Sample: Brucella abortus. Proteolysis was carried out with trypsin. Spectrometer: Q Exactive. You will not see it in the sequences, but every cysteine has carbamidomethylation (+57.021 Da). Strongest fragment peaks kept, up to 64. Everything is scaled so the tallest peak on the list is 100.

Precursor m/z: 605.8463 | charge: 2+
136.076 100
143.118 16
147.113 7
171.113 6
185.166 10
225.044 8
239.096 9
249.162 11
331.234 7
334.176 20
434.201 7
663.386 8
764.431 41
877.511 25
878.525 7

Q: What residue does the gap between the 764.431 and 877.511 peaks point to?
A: The residue mass of leucine or isoleucine (L/I) is 113.084, which matches the gap of 113.080.

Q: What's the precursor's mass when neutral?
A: The m/z less the proton mass (1.00728), all multiplied by 2, is 1209.678 Da.

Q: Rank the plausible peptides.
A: GLYLTAFNLAK (99%)

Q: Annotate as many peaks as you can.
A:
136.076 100 imm(Y)
143.118 16 a2
147.113 7 y1
171.113 6 b2
185.166 10 ?
225.044 8 ?
239.096 9 ?
249.162 11 ?
331.234 7 y3
334.176 20 b3
434.201 7 internal TAFN
663.386 8 y6
764.431 41 y7
877.511 25 y8
878.525 7 ?

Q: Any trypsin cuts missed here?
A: Missed sites: 0.

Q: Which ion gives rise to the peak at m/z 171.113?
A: Identity of m/z 171.113: b2 - the first 2 residues (GL), charge 1+.